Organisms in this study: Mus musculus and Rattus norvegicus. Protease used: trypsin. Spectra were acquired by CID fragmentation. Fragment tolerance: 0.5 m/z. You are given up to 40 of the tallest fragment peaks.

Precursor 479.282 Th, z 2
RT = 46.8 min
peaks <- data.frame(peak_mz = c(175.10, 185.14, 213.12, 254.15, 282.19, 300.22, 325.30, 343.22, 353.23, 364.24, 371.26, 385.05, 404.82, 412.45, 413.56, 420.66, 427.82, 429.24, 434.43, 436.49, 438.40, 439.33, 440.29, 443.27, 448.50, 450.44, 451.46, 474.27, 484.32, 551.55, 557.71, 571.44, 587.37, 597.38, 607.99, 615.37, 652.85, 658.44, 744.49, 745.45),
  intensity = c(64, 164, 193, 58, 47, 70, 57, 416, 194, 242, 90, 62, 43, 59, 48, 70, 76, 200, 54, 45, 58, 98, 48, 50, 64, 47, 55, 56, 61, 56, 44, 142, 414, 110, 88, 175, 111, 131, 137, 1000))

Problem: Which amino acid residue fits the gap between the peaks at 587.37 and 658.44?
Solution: It works out to 71.07, which fits alanine (A) (residue mass 71.04).

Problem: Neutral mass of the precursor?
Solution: That works out to 956.549 Da: (m/z − 1.00728) × 2.

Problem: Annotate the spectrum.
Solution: 175.10 y1 +R; 343.22 y3 +PA; 474.27 y4 +M; 587.37 y5 +L; 658.44 y6 +A; 745.45 y7 +S; 213.12 b2 +VL; 300.22 b3 +S; 371.26 b4 +A; 484.32 b5 +L; 615.37 b6 +M; 325.30 y3-H2O; 364.24 y7-H2O(2+); 282.19 b3-H2O; 353.23 b4-H2O; 597.38 b6-H2O; 185.14 a2

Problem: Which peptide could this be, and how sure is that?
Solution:
1. VLSALMPAR (prob. 99%)

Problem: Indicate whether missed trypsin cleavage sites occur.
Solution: It has none.

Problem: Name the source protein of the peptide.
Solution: 1-acyl-sn-glycerol-3-phosphate acyltransferase epsilon (Agpat5, Q9D1E8, Mus musculus), residues 37 to 45.

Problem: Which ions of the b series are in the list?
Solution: b2, b3, b4, b5 and b6.